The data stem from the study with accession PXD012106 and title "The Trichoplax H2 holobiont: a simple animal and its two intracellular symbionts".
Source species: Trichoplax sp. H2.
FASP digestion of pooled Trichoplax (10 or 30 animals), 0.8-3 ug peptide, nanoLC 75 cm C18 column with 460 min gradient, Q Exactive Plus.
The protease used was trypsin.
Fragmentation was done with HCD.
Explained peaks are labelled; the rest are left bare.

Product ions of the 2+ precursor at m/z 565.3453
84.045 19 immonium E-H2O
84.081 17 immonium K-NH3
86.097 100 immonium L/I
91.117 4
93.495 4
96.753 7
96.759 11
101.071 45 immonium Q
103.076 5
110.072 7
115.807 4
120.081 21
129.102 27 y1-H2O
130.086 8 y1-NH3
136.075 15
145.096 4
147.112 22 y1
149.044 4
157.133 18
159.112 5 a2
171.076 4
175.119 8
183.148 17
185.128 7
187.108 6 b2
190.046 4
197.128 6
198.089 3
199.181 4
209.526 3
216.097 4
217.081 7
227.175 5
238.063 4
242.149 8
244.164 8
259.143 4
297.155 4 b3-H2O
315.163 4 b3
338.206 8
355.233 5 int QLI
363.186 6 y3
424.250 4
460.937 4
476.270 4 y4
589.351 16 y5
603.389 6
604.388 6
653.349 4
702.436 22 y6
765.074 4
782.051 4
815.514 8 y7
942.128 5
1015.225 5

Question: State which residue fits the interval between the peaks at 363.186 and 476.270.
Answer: The gap amounts to 113.084; the matching residue is leucine or isoleucine (L/I) at residue mass 113.084.

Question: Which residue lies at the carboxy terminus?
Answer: Lysine, written K.

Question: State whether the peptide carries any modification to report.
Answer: None.

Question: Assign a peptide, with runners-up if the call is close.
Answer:
1. VSQLIILSEK (99%)

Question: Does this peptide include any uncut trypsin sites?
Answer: None were missed.

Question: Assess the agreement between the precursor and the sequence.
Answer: With a calculated m/z of 565.3450, the error comes to +0.6 ppm.

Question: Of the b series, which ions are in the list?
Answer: b2 and b3.

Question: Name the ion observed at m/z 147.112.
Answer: For m/z 147.112, the assignment is y1: the last residue (K), charge 1+.